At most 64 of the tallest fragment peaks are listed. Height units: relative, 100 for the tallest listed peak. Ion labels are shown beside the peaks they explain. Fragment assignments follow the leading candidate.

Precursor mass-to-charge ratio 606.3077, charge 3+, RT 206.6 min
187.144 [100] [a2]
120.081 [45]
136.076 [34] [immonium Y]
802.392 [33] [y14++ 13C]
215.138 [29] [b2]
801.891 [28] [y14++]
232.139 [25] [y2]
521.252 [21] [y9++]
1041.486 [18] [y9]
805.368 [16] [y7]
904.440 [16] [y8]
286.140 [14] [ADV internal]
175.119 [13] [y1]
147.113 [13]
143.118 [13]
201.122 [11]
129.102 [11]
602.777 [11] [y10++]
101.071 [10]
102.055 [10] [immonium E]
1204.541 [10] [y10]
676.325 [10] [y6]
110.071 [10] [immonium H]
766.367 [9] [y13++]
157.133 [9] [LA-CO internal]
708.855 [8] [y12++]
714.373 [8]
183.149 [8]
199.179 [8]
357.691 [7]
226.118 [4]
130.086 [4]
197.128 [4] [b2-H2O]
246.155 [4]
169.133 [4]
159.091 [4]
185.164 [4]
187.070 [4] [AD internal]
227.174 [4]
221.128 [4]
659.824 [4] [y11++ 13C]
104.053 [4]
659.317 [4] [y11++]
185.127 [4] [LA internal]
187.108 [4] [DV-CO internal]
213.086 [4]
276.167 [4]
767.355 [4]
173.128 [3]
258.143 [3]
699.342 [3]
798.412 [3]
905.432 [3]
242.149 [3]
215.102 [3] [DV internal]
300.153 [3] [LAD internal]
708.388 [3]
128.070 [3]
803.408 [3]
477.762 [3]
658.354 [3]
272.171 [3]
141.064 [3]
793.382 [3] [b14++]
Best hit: TLADVLYHVETEVDGR, confident, 99%
Modifications: none | Monoisotopic mass: 1815.9003 Da | Precursor mass error: +0.5 ppm | Protein: Set1/Ash2 histone methyltransferase complex subunit ASH2 (ASH2L, Q9UBL3) | Location: 606-621 | Taxon: Homo sapiens | Measured neutral mass: 1815.901 Da | Order not fixed by the main ion series: T1-L2, T11-D14

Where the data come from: This one is from Homo sapiens. Sample conditions: material: colorectal tissue, microdissected cells (FFPE); clinical group: adenoma. Acquired with HCD fragmentation.